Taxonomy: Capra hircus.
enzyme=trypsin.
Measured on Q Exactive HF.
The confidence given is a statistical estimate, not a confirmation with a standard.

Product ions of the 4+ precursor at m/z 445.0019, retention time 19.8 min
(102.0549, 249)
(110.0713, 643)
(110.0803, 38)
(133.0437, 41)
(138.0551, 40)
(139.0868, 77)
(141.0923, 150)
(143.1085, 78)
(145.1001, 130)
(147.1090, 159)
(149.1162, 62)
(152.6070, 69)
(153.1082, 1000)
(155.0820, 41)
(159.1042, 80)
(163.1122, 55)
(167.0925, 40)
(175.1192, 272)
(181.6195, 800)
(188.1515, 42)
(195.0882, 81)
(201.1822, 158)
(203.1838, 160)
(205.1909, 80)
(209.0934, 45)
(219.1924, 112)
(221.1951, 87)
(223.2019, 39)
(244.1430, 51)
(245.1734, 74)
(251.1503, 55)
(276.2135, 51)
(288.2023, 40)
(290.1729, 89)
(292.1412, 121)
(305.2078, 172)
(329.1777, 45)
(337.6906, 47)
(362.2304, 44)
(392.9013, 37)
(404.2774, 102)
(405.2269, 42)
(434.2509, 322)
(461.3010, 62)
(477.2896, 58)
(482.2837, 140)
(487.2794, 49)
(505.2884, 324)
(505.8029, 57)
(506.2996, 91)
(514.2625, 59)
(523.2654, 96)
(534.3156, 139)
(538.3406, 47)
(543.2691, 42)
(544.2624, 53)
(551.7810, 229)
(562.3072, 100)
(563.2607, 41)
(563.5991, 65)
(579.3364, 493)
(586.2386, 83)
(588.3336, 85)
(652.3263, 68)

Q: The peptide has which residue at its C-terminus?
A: That is arginine (R).

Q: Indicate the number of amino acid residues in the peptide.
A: Number of residues: 10.

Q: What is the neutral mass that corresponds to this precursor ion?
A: Mass (neutral) 1775.978 Da, computed as (m/z − 1.00728) × 4.

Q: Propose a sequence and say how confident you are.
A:
- [iTRAQ8plex]-EAM[Oxidation]NK[iTRAQ8plex]PGHLR (0.99)

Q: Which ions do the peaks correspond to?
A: 175.1192 y_1+, 288.2023 y_2+, 482.2837 y_4+, 579.3364 y_5+, 290.1729 y_5++, 434.2509 b_1+, 505.2884 b_2+, 652.3263 b_3+, 562.3072 y_5-NH3+, 487.2794 b_2-H2O+, 292.1412 internal-PGH, 405.2269 internal-PGHL, 102.0549 imm. E, 110.0713 imm. H

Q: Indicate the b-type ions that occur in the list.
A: b1, b2 and b3.

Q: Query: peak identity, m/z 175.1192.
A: That's y_1+ at m/z 175.1192, in other words the last residue (R), charge 1+.

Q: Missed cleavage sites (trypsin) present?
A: None present.